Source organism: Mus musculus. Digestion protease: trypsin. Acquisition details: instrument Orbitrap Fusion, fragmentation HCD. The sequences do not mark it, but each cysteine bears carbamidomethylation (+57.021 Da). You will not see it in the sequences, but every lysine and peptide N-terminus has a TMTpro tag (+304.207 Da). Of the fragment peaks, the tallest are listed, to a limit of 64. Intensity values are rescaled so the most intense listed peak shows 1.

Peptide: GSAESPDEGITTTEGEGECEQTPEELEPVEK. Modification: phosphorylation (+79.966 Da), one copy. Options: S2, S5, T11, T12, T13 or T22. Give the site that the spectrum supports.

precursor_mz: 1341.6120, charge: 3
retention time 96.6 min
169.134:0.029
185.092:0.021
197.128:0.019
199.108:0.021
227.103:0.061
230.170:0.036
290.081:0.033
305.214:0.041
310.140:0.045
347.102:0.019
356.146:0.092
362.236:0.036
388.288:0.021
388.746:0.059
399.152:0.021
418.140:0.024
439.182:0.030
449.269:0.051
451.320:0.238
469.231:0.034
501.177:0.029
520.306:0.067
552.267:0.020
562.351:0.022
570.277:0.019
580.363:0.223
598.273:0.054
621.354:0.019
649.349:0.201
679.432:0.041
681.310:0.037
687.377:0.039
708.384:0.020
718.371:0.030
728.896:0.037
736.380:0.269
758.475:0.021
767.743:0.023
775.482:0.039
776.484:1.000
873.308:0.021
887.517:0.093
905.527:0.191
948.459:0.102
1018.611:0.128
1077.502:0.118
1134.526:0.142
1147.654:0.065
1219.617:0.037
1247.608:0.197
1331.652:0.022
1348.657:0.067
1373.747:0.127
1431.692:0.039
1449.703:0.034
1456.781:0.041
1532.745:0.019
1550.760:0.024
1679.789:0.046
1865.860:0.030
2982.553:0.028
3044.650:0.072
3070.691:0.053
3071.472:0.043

T22 accounts for b13 at 1550.760, b14 at 1679.789 and b16 at 1865.860, which T13 cannot do. b12 at 1449.703, b14 at 1679.789 and b16 at 1865.860 will fit T22 but will not fit T12. There is a fit between b11 at 1348.657, b12 at 1449.703 and b14 at 1679.789 and T22, and none between b11 at 1348.657, b12 at 1449.703 and b14 at 1679.789 and T11. The modification resides on T22; written in full, GSAESPDEGITTTEGEGECEQT[Phospho]PEELEPVEK.

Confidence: 99%
Fragment assignments:
internal PV-CO 169.134
internal SP 185.092
internal PV 197.128
internal PE-CO 199.108
internal PE 227.103
internal EC 290.081
cleaved tag 305.214
internal GEC 347.102
internal PEE 356.146
b1 362.236
y4 2+ 388.746
internal PDEG 399.152
internal CEQ 418.140
b2 449.269
y1 451.320
internal PEEL 469.231
b3 520.306
y2-H2O 562.351
y2 580.363
internal PEELE 598.273
a4 621.354
b4 649.349
y3 679.432
y9 2+ 687.377
a5 708.384
b5-H2O 718.371
y10-H3PO4 2+ 728.896
b5 736.380
y4-H2O 758.475
y4 776.484
y5-H2O 887.517
y5 905.527
b7 948.459
y6 1018.611
b8 1077.502
b9 1134.526
y7 1147.654
a10 1219.617
b10 1247.608
b11 1348.657
y9 1373.747
b12-H2O 1431.692
b12 1449.703
y10-H3PO4 1456.781
b13-H2O 1532.745
b13 1550.760
b14 1679.789
b16 1865.860